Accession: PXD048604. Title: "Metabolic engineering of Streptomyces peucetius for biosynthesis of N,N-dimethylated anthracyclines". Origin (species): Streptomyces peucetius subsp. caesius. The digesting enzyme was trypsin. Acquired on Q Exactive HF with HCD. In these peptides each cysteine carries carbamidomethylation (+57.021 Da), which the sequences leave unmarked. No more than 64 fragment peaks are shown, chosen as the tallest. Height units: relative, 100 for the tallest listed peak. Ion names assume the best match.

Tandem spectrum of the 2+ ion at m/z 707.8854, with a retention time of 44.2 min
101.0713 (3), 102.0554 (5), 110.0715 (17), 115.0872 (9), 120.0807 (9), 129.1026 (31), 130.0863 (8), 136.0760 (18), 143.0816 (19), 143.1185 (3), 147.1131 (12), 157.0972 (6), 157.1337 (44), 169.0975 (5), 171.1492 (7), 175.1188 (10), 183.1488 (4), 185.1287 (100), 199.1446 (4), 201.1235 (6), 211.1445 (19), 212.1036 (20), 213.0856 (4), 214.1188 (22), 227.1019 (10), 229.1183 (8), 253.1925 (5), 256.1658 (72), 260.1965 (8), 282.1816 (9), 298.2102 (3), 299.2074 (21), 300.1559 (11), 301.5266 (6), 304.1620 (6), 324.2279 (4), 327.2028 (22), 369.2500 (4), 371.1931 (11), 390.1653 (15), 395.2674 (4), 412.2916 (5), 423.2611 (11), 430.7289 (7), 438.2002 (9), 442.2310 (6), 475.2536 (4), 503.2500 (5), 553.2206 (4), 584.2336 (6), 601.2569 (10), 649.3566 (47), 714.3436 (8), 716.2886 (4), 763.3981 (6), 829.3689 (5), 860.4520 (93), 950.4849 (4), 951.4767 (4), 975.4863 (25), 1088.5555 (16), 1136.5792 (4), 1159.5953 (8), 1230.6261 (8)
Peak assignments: 147.11 -> y(1) +K; 260.20 -> y(2) +L; 423.26 -> y(3) +Y; 649.36 -> y(5) +PE; 763.40 -> y(6) +N; 860.45 -> y(7) +P; 430.73 -> y(7)(2+); 975.49 -> y(8) +D; 1088.56 -> y(9) +L; 1159.60 -> y(10) +A; 1230.63 -> y(11) +A; 185.13 -> b(2) +LA; 256.17 -> b(3) +A; 327.20 -> b(4) +A; 129.10 -> y(1)-H2O; 130.09 -> y(1)-NH3; 157.13 -> a(2); 299.21 -> a(4); 115.09 -> AA-CO internal; 143.08 -> AA internal; 201.12 -> LD-CO internal; 212.10 -> PN internal; 213.09 -> DP internal; 214.12 -> AAA internal; 227.10 -> PE internal; 229.12 -> LD internal; 300.16 -> ALD internal; 371.19 -> AALD internal; 390.17 -> PEY internal; 438.20 -> PNPE internal; 503.25 -> PEYL internal; 714.34 -> PNPEYL internal; 102.06 -> imm. E; 136.08 -> imm. Y
Putative peptide: LAAALDPNPEYLK, probability 0.99
Theoretical neutral mass: 1413.7504 Da | Error: +4.1 ppm | Share of listed intensity explained: 80% | Bonds covered: 10 of 12